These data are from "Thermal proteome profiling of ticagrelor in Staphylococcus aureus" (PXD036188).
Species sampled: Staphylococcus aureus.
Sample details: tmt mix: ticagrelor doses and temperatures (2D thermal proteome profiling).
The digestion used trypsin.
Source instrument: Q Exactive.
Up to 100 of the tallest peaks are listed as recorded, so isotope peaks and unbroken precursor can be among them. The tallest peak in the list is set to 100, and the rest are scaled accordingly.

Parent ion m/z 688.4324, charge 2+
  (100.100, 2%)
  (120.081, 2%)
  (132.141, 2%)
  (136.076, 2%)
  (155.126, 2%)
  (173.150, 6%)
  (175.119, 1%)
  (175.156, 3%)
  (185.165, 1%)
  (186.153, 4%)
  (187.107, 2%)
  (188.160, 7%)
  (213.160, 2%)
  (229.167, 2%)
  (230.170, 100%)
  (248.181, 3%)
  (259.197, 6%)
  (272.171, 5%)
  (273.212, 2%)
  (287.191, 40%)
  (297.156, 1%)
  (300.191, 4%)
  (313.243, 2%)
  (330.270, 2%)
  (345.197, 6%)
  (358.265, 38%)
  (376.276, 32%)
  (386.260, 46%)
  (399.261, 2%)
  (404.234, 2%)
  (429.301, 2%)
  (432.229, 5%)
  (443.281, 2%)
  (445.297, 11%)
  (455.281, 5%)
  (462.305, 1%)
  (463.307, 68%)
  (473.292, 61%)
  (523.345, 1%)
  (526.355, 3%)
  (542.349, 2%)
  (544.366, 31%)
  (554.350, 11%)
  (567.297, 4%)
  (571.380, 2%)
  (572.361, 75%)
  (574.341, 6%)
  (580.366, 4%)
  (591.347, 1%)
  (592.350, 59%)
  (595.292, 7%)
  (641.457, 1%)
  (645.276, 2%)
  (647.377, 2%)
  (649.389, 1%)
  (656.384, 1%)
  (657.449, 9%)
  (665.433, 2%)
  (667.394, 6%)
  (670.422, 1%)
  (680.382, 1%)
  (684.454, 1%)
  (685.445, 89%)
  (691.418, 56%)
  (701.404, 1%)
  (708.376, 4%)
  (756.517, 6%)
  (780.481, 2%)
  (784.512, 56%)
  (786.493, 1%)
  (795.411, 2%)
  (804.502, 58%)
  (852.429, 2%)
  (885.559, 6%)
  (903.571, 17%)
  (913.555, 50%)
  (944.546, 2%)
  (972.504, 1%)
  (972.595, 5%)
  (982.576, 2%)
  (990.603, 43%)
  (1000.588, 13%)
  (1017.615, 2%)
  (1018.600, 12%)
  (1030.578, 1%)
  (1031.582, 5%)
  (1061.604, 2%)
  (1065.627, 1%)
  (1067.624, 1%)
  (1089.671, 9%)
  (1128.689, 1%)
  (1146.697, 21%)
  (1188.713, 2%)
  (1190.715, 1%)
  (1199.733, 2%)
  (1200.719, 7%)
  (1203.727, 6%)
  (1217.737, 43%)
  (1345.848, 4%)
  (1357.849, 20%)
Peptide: [TMT6plex]-GVSVLVESK[TMT6plex] - 99%
Chemical formula: C56[13C]8H112N12[15N]2O18 | Precursor error: +1.0 ppm | Explained intensity: 80% | Measured neutral mass: 1374.850 Da
Marked peaks:
- 376.276: y1
- 463.307: y2
- 592.350: y3
- 691.418: y4
- 804.502: y5
- 903.571: y6
- 990.603: y7
- 1089.671: y8
- 287.191: b1
- 386.260: b2
- 473.292: b3
- 572.361: b4
- 685.445: b5
- 784.512: b6
- 913.555: b7
- 1000.588: b8
- 574.341: y3-H2O
- 786.493: y5-H2O
- 885.559: y6-H2O
- 443.281: y6-H2O^2
- 972.595: y7-H2O
- 455.281: b3-H2O
- 554.350: b4-H2O
- 982.576: b8-H2O
- 259.197: a1
- 358.265: a2
- 445.297: a3
- 544.366: a4
- 657.449: a5
- 756.517: a6
- 185.165: internal VL-CO
- 187.107: internal VS
- 213.160: internal VL
- 300.191: internal SVL
- 399.261: internal VSVL
- 230.170: whole tag